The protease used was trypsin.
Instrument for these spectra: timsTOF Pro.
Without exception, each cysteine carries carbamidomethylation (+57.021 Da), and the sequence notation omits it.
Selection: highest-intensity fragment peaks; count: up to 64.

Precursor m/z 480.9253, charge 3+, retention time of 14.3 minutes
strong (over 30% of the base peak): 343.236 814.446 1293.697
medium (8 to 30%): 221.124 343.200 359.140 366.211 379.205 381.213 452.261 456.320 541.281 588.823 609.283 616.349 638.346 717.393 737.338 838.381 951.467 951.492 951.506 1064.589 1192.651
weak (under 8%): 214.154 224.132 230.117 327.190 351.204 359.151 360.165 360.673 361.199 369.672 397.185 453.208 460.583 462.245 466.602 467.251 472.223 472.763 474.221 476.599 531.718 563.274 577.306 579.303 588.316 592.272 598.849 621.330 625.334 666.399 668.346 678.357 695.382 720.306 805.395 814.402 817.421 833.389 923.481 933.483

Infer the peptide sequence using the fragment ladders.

Precursor m/z 480.9253, charge 3+, neutral mass 1439.754 Da.

The y series is read from the C-terminus and starts from water plus a proton (19.018):
y? 343.236: +324.218 = a gap that this step does not resolve
y? 456.320: +113.084 = L/I
y? 616.349: +160.029 = C(+57.02)
y? 717.393: +101.044 = T
y? 814.446: +97.053 = P
y? 951.506: +137.060 = H
y? 1064.589: +113.083 = L/I
y? 1192.651: +128.062 = Q
y? 1293.697: +101.046 = T
Beyond the last y ion, up to the whole peptide (MH+): 147.06 = F

Together the steps give FTQLHPTCL[gap 324.218], with each open stretch written as its mass. L stands for leucine or isoleucine, which have the same mass.

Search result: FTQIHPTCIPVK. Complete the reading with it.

PVK accounts for the 324.218 gap (calc. 324.216).
Calculated mass 1439.760 Da; observed 1439.754 Da.

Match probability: 99%
Identified fragments: 221.124 = a2+; 343.236 = y3+; 359.140 = internal PTC; 456.320 = y4+; 467.251 = y8-H2O++; 472.223 = internal PTCI; 588.316 = y10-NH3++; 616.349 = y5+; 638.346 = y11-H2O++; 668.346 = internal PTCIPV; 717.393 = y6+; 814.446 = y7+; 933.483 = y8-H2O+; 951.506 = y8+; 1064.589 = y9+; 1192.651 = y10+; 1293.697 = y11+